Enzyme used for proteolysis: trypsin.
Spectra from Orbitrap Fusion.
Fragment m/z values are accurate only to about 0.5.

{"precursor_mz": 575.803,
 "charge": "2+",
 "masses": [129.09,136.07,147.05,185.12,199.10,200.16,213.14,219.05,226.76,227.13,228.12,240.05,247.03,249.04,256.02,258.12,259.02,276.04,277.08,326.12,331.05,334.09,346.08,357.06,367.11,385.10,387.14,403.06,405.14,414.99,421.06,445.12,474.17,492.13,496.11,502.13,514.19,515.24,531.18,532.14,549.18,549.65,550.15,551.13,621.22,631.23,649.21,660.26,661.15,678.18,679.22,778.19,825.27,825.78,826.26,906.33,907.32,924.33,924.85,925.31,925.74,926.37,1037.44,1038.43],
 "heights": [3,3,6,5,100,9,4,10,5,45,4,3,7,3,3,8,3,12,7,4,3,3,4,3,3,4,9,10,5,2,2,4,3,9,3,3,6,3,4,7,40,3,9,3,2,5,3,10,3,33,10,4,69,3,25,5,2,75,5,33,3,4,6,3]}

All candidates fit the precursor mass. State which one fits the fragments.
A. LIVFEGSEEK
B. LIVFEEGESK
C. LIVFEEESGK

A (LIVFEGSEEK). Compare the matched b and y ions: 11 for A, 8 for B and 8 for C.

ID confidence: 0.99
Annotated peaks:
- 129.09: y1-H2O
- 147.05: y1
- 199.10: a2
- 227.13: b2
- 258.12: y2-H2O
- 276.04: y2
- 326.12: b3
- 387.14: y3-H2O
- 405.14: y3
- 474.17: y4-H2O
- 492.13: y4
- 531.18: y5-H2O
- 532.14: y5-NH3
- 549.18: y5
- 660.26: y6-H2O
- 678.18: y6
- 679.22: y6 isotope
- 825.27: y7
- 906.33: y8-H2O
- 924.33: y8
- 1037.44: y9
- 1038.43: y9 isotope